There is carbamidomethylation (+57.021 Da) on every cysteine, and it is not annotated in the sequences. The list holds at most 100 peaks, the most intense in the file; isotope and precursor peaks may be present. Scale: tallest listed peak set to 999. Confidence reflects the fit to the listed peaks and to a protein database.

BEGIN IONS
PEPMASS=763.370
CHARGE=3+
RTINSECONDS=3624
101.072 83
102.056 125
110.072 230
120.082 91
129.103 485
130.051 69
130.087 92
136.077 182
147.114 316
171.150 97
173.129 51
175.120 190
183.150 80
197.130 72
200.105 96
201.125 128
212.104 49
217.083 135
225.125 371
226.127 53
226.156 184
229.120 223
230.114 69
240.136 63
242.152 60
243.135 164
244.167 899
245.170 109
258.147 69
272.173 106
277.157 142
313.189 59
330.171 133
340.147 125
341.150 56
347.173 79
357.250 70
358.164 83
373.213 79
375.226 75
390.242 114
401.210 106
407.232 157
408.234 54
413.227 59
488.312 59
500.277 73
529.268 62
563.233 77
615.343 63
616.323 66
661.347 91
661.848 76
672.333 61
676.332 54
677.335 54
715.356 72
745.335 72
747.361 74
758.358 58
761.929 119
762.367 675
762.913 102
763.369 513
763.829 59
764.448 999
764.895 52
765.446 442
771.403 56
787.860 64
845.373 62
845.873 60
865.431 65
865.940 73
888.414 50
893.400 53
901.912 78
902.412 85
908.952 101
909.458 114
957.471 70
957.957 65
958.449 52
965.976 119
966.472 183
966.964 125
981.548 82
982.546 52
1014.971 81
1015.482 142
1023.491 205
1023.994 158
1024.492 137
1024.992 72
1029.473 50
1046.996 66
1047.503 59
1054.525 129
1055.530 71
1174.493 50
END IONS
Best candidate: [Acetyl]-SLDNSTENRDLEEKEEIPK [0.99]
Calculated mass: 2287.0816 Da
Share of listed intensity explained: 42%
Source protein: Hexose transporter (HGT6, Q5AD47)
Protein positions: 2-20
Measured neutral mass: 2287.088 Da
Order taken from the database: T6-D10, L11-K14
Peak assignments: 147.114 -> y1+ | 244.167 -> y2+ | 357.250 -> y3+ | 615.343 -> y5+ | 865.431 -> y14++ | 908.952 -> y15++ | 965.976 -> y16++ | 1023.491 -> y17++ | 130.051 -> b1+ | 243.135 -> b2+ | 358.164 -> b3+ | 1174.493 -> b10+ | 901.912 -> b15++ | 129.103 -> y1-H2O+ | 130.087 -> y1-NH3+ | 226.156 -> y2-H2O+ | 957.471 -> y16-NH3++ | 1014.971 -> y17-NH3++ | 225.125 -> b2-H2O+ | 340.147 -> b3-H2O+ | 893.400 -> b15-NH3++ | 102.056 -> a1+ | 330.171 -> a3+ | 763.369 -> p+++ | 226.127 -> b2-H2O+ 13C | 245.170 -> y2+ 13C | 341.150 -> b3-H2O+ 13C | 865.940 -> y14++ 13C | 902.412 -> b15++ 13C | 909.458 -> y15++ 13C | 966.472 -> y16++ 13C | 1023.994 -> y17++ 13C | 1024.492 -> y17++ 13C2 | 1024.992 -> y17++ 13C3

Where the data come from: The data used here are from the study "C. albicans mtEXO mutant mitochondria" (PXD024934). The sample originates from Candida albicans. The sample: material: isolated mitochondria; extract: FASP trypsin digest. The proteins were cleaved with trypsin. Run on LTQ Orbitrap Elite, fragmented with HCD.